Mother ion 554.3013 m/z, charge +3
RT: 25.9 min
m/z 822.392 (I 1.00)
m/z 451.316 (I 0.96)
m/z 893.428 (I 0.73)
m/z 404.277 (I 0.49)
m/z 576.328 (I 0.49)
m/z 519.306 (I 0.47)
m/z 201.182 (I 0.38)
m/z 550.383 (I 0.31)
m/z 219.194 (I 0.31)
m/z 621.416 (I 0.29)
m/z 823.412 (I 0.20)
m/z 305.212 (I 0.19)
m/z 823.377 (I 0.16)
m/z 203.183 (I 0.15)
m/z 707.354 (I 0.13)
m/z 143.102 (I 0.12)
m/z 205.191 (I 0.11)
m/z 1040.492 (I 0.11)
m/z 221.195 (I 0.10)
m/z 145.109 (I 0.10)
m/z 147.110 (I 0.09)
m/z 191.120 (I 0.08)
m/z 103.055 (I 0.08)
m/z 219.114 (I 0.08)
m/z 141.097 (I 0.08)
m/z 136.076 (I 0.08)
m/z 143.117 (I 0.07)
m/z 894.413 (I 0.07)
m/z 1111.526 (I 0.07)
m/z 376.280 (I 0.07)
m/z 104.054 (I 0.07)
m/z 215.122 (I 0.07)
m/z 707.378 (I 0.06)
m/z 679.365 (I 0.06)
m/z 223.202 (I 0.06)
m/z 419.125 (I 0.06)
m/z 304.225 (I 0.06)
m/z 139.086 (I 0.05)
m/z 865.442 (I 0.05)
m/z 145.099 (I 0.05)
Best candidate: (+304.21)-VDGMDAFAVK(+304.21) - 99%
Molecular formula: C60[13C]14H121N17[15N]2O21S
Calculated mass: 1659.9116 Da
Matched intensity: 69%
Backbone bonds with an ion: 9 of 9
From protein: Pyruvate dehydrogenase E1 component subunit alpha (Ahy_A03g011010, A0A444ZV61)
Residues: 258-267
Taxon: Arachis hypogaea
Measured neutral mass: 1659.882 Da
Order not fixed by the main ion series: none
Peak annotations:
m/z 822.392 (I 1.00) b5
m/z 451.316 (I 0.96) y1
m/z 893.428 (I 0.73) b6
m/z 404.277 (I 0.49) b1
m/z 576.328 (I 0.49) b3
m/z 519.306 (I 0.47) b2
m/z 201.182 (I 0.38) n/a
m/z 550.383 (I 0.31) y2
m/z 219.194 (I 0.31) n/a
m/z 621.416 (I 0.29) y3
m/z 823.412 (I 0.20) n/a
m/z 305.212 (I 0.19) tag ion
m/z 823.377 (I 0.16) n/a
m/z 203.183 (I 0.15) n/a
m/z 707.354 (I 0.13) n/a
m/z 143.102 (I 0.12) n/a
m/z 205.191 (I 0.11) n/a
m/z 1040.492 (I 0.11) b7
m/z 221.195 (I 0.10) n/a
m/z 145.109 (I 0.10) n/a
m/z 147.110 (I 0.09) n/a
m/z 191.120 (I 0.08) internal AF-CO
m/z 103.055 (I 0.08) n/a
m/z 219.114 (I 0.08) internal AF
m/z 141.097 (I 0.08) n/a
m/z 136.076 (I 0.08) n/a
m/z 143.117 (I 0.07) n/a
m/z 894.413 (I 0.07) n/a
m/z 1111.526 (I 0.07) b8
m/z 376.280 (I 0.07) a1
m/z 104.054 (I 0.07) immonium M
m/z 215.122 (I 0.07) n/a
m/z 707.378 (I 0.06) b4
m/z 679.365 (I 0.06) a4
m/z 223.202 (I 0.06) n/a
m/z 419.125 (I 0.06) internal DGMD
m/z 304.225 (I 0.06) n/a
m/z 139.086 (I 0.05) n/a
m/z 865.442 (I 0.05) a6
m/z 145.099 (I 0.05) n/a

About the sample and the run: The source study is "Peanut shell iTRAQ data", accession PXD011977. The sample derives from Arachis hypogaea. Sample conditions: run type: fraction series; material: shell; extract: high-pH reversed-phase peptide fraction; itraq channels: mixed treatment conditions. Protease used: trypsin. Instrument = TripleTOF 5600.